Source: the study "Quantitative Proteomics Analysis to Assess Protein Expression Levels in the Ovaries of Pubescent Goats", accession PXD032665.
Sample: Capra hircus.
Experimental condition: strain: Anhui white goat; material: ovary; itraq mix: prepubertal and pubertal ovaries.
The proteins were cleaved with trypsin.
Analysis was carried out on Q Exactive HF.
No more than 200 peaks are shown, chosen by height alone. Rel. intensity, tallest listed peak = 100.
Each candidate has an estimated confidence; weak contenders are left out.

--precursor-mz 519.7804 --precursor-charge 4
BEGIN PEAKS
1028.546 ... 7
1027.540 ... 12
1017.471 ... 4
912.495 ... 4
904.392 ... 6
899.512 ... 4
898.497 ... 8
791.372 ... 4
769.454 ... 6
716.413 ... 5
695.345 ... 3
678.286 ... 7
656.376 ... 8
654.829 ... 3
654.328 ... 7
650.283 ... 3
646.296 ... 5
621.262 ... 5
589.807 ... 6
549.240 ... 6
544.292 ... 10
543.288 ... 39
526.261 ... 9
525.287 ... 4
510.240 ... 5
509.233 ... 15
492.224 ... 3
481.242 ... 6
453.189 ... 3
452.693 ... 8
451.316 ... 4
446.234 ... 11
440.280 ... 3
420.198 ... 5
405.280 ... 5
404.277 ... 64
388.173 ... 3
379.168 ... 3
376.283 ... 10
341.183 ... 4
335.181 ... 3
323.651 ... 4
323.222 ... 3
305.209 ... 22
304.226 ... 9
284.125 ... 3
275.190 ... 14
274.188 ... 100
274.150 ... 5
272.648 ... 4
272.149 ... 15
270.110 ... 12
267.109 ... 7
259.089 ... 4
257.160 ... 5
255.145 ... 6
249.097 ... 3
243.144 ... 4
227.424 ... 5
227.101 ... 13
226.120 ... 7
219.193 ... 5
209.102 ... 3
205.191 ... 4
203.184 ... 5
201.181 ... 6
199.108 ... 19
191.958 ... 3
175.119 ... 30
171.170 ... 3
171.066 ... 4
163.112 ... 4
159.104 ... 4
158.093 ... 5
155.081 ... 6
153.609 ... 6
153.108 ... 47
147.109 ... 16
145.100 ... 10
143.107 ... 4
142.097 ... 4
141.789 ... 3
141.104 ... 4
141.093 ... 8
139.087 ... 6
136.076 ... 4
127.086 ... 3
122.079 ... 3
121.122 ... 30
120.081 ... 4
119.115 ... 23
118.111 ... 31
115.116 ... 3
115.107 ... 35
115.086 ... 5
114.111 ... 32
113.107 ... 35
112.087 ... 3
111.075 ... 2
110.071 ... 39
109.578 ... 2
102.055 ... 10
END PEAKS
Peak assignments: y1 (175.119) | y2 (274.188) | y4 (446.234) | y5 (543.288) | y5++ (272.149) | y6 (656.376) | y7 (769.454) | y8 (898.497) | y9 (1027.540) | b1 (404.277) | b8++ (525.287) | b9++ (589.807) | b10++ (654.328) | y1-NH3 (158.093) | y2-NH3 (257.160) | y5-NH3 (526.261) | a1 (376.283) | int(GP-CO) (127.086) | int(GP) (155.081) | int(PE-CO) (199.108) | int(AH) (209.102) | int(PGA) (226.120) | int(PE) (227.101) | int(HE-H2O) (249.097) | int(EE) (259.089) | int(HE) (267.109) | int(PGD) (270.110) | int(PEG) (284.125) | int(HEEL) (509.233) | int(PGAHEE) (621.262) | E immonium (102.055) | H immonium (110.071) | R-NH3 immonium (112.087) | tag ion (305.209) | tag reporter (113.107) | tag reporter (114.111) | tag reporter (115.107) | tag reporter (115.116) | tag reporter (118.111) | tag reporter (119.115) | tag reporter (121.122) | H immonium isotope (111.075) | y5++ isotope (272.648) | y2 isotope (275.190) | b1 isotope (405.280) | int(HEEL) isotope (510.240) | y5 isotope (544.292) | b10++ isotope (654.829) | y9 isotope (1028.546)
Rank 1: (itraq8)-VPEGPGAHEELLPGDVR, 99%
Bonds covered: 9 of 16; Order not shown by the fragments: P2-H8, G14-D15